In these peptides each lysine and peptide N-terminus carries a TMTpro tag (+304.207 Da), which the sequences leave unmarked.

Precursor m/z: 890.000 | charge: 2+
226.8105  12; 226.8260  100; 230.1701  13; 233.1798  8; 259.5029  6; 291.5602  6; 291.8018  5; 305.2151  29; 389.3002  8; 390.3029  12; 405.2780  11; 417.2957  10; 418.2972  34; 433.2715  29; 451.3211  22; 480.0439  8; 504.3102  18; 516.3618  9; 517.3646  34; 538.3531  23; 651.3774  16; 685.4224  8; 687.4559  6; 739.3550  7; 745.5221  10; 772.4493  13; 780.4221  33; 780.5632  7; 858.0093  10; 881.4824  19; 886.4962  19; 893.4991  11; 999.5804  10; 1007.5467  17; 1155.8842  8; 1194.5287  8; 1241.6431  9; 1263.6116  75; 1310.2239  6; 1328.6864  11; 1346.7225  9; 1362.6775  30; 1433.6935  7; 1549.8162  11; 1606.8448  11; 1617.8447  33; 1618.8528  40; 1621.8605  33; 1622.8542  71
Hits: {"QAFELNSFSK": "99%"}
Mods: only the fixed ones
Elemental formula: C69[13C]14H129N15[15N]4O23
Calculated mass: 1777.9860 Da
Explained intensity: 32%
Cleavages seen: 9 of 9
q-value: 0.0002
Organism: Bdellovibrio bacteriovorus
Neutral mass: 1777.985 Da
Residues whose order the peaks leave open: none
Fragment annotation: 451.3211 [y1]; 538.3531 [y2]; 685.4224 [y3]; 772.4493 [y4]; 886.4962 [y5]; 999.5804 [y6]; 1346.7225 [y9]; 433.2715 [b1]; 504.3102 [b2]; 651.3774 [b3]; 780.4221 [b4]; 893.4991 [b5]; 1007.5467 [b6]; 1241.6431 [b8]; 1328.6864 [b9]; 405.2780 [a1]; 881.4824 [parent-NH3^2]; 305.2151 [whole tag]

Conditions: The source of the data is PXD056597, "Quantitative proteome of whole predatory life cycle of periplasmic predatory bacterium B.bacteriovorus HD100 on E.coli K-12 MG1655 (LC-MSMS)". Source species: Bdellovibrio bacteriovorus HD100. Recorded for this sample: strain: HD100 and K-12 MG1655; material: cell pellet; genotype: wild type; medium: Ca/HEPES buffer. Digestion enzyme: trypsin. MS used: Orbitrap Fusion Lumos.